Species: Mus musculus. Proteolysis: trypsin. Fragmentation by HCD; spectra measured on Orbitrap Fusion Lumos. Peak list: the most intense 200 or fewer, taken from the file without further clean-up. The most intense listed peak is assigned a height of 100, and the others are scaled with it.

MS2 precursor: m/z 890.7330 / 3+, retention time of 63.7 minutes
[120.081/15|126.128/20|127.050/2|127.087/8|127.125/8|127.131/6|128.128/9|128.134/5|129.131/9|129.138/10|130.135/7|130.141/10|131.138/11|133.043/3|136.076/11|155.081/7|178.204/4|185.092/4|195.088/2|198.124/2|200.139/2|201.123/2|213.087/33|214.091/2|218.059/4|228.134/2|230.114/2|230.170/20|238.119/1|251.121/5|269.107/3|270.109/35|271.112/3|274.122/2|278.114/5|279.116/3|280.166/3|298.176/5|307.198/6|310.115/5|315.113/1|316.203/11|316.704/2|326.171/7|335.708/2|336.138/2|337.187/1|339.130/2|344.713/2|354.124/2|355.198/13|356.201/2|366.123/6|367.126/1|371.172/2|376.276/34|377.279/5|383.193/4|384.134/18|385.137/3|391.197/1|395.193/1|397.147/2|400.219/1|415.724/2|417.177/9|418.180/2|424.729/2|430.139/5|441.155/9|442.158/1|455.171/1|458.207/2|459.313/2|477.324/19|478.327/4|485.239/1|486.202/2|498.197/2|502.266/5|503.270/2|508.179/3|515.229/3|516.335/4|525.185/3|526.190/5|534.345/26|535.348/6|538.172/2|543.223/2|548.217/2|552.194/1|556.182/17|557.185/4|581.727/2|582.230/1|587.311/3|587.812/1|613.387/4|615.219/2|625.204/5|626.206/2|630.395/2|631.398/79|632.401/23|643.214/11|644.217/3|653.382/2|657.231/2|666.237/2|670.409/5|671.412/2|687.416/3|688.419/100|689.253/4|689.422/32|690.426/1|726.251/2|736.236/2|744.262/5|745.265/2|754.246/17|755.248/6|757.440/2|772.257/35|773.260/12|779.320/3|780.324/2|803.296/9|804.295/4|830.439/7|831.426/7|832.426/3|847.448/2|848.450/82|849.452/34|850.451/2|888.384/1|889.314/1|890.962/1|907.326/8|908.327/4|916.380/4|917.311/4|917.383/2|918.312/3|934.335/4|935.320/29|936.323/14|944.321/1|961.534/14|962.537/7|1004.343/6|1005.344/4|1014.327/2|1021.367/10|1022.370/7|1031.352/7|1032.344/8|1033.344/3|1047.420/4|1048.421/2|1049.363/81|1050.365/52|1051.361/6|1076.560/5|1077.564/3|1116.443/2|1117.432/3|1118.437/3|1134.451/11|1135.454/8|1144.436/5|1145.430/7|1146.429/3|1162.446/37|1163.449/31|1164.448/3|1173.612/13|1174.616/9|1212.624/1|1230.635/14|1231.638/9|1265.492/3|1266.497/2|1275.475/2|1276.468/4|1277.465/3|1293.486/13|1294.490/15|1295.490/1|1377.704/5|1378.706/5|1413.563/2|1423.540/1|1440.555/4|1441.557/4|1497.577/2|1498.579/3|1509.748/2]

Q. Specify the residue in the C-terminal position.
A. Residue: lysine (K).

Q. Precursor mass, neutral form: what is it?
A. Evaluating 3 × (m/z − 1.00728) gives 2669.177 Da.

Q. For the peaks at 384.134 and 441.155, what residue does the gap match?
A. The gap amounts to 57.021; the matching residue is glycine (G) at residue mass 57.021.

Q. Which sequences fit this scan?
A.
#1 DMHGDSEYNIMFGPDIC(cam)GPGTK(tmt) (0.99)

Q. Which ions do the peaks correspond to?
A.
- F immonium, 120.08
- tag reporter, 126.13
- int. GP-CO, 127.09
- tag reporter, 127.13
- tag reporter, 127.13
- tag reporter, 128.13
- tag reporter, 128.13
- tag reporter, 129.13
- tag reporter, 129.14
- tag reporter, 130.14
- tag reporter, 130.14
- tag reporter, 131.14
- C(cam) immonium, 133.04
- Y immonium, 136.08
- int. GP, 155.08
- int. PD-CO, 185.09
- int. HG, 195.09
- int. NI-CO, 200.14
- int. PD, 213.09
- int. PD iso1, 214.09
- int. C(cam)G, 218.06
- int. NI, 228.13
- intact tag, 230.17
- int. MF-CO, 251.12
- int. MH, 269.11
- int. GPD, 270.11
- int. GPD iso1, 271.11
- int. IC(cam), 274.12
- int. YN, 278.11
- int. MF, 279.12
- y4-H2O++, 307.20
- int. HGD, 310.12
- int. C(cam)GP, 315.11
- y4++, 316.20
- y4++ iso1, 316.70
- int. PDI, 326.17
- y5-H2O++, 335.71
- int. MFG, 336.14
- y5++, 344.71
- b3-H2O+, 366.12
- b3-H2O+ iso1, 367.13
- y1+, 376.28
- y1+ iso1, 377.28
- int. GPDI, 383.19
- b3+, 384.13
- b3+ iso1, 385.14
- int. YNI, 391.20
- int. HGDS, 397.15
- y6-H2O++, 415.72
- int. FGPD, 417.18
- int. FGPD iso1, 418.18
- y6++, 424.73
- b4+, 441.16
- b4+ iso1, 442.16
- y2-H2O+, 459.31
- y2+, 477.32
- y2+ iso1, 478.33
- int. PDIC(cam), 486.20
- y3-H2O+, 516.34
- b9++, 525.19
- y3+, 534.35
- y3+ iso1, 535.35
- b5-H2O+, 538.17
- int. PDIC(cam)G, 543.22
- b5+, 556.18
- b5+ iso1, 557.19
- b10++, 581.73
- b10++ iso1, 582.23
- y9++, 587.31
- y9++ iso1, 587.81
- y4-H2O+, 613.39
- a6+, 615.22
- b6-H2O+, 625.20
- b6-H2O+ iso1, 626.21
- y4+, 631.40
- y4+ iso1, 632.40
- b6+, 643.21
- b6+ iso1, 644.22
- y5-H2O+, 670.41
- y5-H2O+ iso1, 671.41
- y5+, 688.42
- y5+ iso1, 689.42
- y5+ iso2, 690.43
- a7+, 744.26
- a7+ iso1, 745.27
- b7-H2O+, 754.25
- b7-H2O+ iso1, 755.25
- b7+, 772.26
- b7+ iso1, 773.26
- y6-H2O+, 830.44
- y6-NH3+, 831.43
- y6-NH3+ iso1, 832.43
- y6+, 848.45
- y6+ iso1, 849.45
- y6+ iso2, 850.45
- a8+, 907.33
- a8+ iso1, 908.33
- b8-H2O+, 917.31
- b8-H2O+ iso1, 918.31
- b8+, 935.32
- b8+ iso1, 936.32
- y7+, 961.53
- y7+ iso1, 962.54
- a9+, 1021.37
- a9+ iso1, 1022.37
- b9-H2O+, 1031.35
- b9-NH3+, 1032.34
- b9-NH3+ iso1, 1033.34
- b9+, 1049.36
- b9+ iso1, 1050.37
- b9+ iso2, 1051.36
- y8+, 1076.56
- y8+ iso1, 1077.56
- a10+, 1134.45
- a10+ iso1, 1135.45
- b10-H2O+, 1144.44
- b10-NH3+, 1145.43
- b10-NH3+ iso1, 1146.43
- b10+, 1162.45
- b10+ iso1, 1163.45
- b10+ iso2, 1164.45
- y9+, 1173.61
- y9+ iso1, 1174.62
- y10-H2O+, 1212.62
- y10+, 1230.64
- y10+ iso1, 1231.64
- a11+, 1265.49
- a11+ iso1, 1266.50
- b11-H2O+, 1275.48
- b11-NH3+, 1276.47
- b11-NH3+ iso1, 1277.47
- b11+, 1293.49
- b11+ iso1, 1294.49
- b11+ iso2, 1295.49
- y11+, 1377.70
- y11+ iso1, 1378.71
- b12-NH3+, 1423.54
- b12+, 1440.56
- b12+ iso1, 1441.56
- b13+, 1497.58
- b13+ iso1, 1498.58

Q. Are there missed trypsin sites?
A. Zero.